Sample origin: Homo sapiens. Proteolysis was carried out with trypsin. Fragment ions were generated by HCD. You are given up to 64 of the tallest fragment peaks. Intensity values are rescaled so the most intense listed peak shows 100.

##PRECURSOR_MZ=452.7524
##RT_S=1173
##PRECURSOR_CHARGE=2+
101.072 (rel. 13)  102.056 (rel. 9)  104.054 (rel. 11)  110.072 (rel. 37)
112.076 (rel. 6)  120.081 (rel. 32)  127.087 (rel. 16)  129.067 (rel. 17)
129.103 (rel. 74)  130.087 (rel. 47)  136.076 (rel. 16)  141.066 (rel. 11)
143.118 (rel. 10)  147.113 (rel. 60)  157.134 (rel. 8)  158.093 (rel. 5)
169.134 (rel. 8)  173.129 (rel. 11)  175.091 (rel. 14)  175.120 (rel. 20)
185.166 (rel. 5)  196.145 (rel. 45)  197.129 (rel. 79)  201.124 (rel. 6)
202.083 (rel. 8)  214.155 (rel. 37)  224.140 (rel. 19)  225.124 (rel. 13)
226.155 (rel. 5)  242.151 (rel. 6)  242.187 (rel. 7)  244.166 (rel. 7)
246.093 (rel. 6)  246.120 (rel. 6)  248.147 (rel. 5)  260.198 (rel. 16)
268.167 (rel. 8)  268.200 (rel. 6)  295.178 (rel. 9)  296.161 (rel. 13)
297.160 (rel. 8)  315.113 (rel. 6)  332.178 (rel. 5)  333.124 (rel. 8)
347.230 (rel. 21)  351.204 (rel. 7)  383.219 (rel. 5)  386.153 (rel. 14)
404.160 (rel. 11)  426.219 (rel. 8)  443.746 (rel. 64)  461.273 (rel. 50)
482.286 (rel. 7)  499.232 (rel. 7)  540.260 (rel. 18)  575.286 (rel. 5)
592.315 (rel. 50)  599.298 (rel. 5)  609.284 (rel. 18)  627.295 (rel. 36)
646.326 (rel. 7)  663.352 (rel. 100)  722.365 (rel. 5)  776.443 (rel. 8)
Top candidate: QLAMNSIK
Estimated probability: 0.99
Molecular formula: C38H69N11O12S
Mass error: +6.0 ppm
From protein: Adenosine deaminase 2 (ADA2, Q9NZK5)
Taxon: Homo sapiens
Residues whose order the peaks leave open: none
Identified fragments: 101.072 a_1; 104.054 immonium M; 129.103 y_1-H2O; 130.087 y_1-NH3; 147.113 y_1; 173.129 int. SI-CO; 201.124 int. SI; 202.083 int. NS; 214.155 a_2; 224.140 b_2-H2O; 225.124 b_2-NH3; 242.151 b_2; 242.187 y_2-H2O; 246.093 int. MN; 260.198 y_2; 295.178 b_3-H2O; 296.161 b_3-NH3; 315.113 int. MNS-H2O; 332.178 y_6++; 333.124 int. MNS; 347.230 y_3; 404.160 int. AMNS; 426.219 b_4-H2O; 443.746 precursor-H2O++; 461.273 y_4; 540.260 b_5-H2O; 575.286 y_5-NH3; 592.315 y_5; 627.295 b_6-H2O; 646.326 y_6-NH3; 663.352 y_6; 776.443 y_7